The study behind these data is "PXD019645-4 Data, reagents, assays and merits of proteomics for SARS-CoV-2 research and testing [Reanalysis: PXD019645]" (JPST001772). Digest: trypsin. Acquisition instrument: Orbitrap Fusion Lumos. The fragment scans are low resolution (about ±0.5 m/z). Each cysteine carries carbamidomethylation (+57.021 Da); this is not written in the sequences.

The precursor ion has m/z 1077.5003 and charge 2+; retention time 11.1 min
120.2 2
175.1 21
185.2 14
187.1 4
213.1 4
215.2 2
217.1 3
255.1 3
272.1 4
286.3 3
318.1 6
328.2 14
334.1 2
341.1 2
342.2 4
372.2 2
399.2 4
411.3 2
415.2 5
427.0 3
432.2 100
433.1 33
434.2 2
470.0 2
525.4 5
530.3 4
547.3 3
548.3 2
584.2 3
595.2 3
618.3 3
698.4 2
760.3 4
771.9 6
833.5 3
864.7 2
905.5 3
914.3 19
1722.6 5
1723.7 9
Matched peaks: F immonium 120.2; y1+ 175.1; a2+ 185.2; b2+ 213.1; y2-NH3+ 318.1; b3+ 328.2; a4+ 399.2; y3-NH3+ 415.2; y3+ 432.2; y3+ 13C 433.1; y4-NH3+ 530.3; y4+ 547.3; b6-H2O+ 595.2; b7+ 760.3; y15++ 914.3
Possible sequences:
  LVDVGEFSEEAQFRDPCR - very likely, 90%
Mods: only the fixed ones; Calculated mass: 2152.9848 Da; Error: +0.6 ppm; Matched intensity: 74%; Cleavages seen: 6 of 17